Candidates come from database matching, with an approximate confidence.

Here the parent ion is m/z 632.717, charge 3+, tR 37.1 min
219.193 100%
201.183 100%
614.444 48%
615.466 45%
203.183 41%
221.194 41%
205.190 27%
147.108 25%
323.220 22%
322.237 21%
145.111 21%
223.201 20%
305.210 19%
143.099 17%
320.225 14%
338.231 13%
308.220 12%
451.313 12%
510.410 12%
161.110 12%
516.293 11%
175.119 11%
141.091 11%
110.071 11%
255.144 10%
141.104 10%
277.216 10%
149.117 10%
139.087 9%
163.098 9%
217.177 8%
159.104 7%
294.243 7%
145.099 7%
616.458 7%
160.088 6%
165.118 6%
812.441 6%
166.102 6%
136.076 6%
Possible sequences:
1. [iTRAQ8plex]-K[iTRAQ8plex]LAVNM[Oxidation]VPFPR, 60%
Peak assignments: 175.119 y1, 516.293 y4, 255.144 y2-NH3, 812.441 y7-CH4SO

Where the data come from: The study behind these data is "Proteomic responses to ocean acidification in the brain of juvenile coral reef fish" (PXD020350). Source organism: Acanthochromis polyacanthus. Recorded for this sample: material: whole brain; time: juvenile, 5 weeks old; extract: protein, tryptic peptides, SCX fractionated; mixed channels: control and elevated CO2 (short-term, long-term, inter-generational) for sensitive and tolerant parental phenotypes. Proteins were cut into peptides with trypsin. Instrument | Q Exactive HF.